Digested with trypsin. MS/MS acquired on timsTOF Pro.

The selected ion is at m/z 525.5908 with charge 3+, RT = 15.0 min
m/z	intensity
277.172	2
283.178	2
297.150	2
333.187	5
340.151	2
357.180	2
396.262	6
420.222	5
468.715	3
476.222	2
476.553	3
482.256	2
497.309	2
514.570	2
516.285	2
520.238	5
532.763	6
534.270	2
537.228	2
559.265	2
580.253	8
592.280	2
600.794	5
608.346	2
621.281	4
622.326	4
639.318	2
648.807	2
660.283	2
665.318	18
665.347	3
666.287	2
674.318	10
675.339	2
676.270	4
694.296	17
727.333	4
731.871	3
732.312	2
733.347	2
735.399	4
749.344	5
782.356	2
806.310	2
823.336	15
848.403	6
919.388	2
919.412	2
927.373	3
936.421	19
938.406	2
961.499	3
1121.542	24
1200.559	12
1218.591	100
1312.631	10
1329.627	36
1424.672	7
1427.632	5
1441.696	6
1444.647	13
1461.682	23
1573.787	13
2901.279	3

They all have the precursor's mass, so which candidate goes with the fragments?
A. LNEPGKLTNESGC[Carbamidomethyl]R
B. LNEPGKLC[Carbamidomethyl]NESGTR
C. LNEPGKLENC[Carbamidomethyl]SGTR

Option C, LNEPGKLENC[Carbamidomethyl]SGTR. Tally of matched b and y ions: 9 for A, 11 for B and 13 for C.

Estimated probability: 99%
Peak annotations: 333.187 = y(3); 420.222 = y(4); 580.253 = y(5); 694.296 = y(6); 823.336 = y(7); 936.421 = y(8); 468.715 = y(8)^2+; 532.763 = y(9)^2+; 1121.542 = y(10); 1218.591 = y(11); 674.318 = y(12)^2+; 1461.682 = y(13); 357.180 = b(3); 806.310 = y(7)-NH3; 919.388 = y(8)-NH3; 600.794 = y(11)-H2O^2+; 1329.627 = y(12)-H2O; 665.318 = y(12)-H2O^2+; 1444.647 = y(13)-NH3; 340.151 = b(3)-NH3; 622.326 = b(6)-NH3; 735.399 = b(7)-NH3; 283.178 = internal-PGK; 396.262 = internal-PGKL